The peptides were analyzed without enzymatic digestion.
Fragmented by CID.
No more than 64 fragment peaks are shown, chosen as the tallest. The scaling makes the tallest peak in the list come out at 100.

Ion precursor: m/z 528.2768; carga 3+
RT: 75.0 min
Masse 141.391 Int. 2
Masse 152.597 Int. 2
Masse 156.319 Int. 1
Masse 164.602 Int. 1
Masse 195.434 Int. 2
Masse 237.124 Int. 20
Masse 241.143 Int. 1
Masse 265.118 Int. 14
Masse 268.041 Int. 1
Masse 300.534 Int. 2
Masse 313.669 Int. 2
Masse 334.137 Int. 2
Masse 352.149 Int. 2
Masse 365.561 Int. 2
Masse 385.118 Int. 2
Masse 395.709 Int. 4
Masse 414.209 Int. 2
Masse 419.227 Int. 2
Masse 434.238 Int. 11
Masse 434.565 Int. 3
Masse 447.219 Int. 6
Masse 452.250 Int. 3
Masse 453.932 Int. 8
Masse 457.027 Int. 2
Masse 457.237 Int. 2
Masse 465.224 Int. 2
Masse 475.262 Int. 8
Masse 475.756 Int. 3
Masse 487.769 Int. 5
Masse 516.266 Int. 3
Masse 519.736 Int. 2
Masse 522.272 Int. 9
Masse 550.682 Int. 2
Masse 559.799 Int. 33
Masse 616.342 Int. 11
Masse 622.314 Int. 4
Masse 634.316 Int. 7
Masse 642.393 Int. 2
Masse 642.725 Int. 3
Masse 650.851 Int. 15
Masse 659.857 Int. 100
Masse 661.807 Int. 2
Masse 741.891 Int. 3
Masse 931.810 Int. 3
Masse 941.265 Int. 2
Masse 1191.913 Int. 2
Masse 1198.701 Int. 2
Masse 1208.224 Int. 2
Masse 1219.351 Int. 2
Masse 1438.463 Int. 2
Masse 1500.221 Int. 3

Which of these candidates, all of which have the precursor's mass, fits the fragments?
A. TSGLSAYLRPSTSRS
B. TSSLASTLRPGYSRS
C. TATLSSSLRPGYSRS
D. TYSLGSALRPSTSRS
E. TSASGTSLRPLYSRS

Select D (TYSLGSALRPSTSRS). Matched b and y ions per candidate: 4 for A, 0 for B, 0 for C, 10 for D and 0 for E.

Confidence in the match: 99%
Annotated peaks: 237.124 a2 | 265.118 b2 | 334.137 b3-H2O | 352.149 b3 | 395.709 y7^2+ | 447.219 b4-H2O | 452.250 y8^2+ | 475.262 b9^2+ | 487.769 y9^2+ | 522.272 prec-H2O^3+ | 559.799 y11^2+ | 616.342 y12^2+ | 634.316 y6 | 650.851 y13-H2O^2+ | 659.857 y13^2+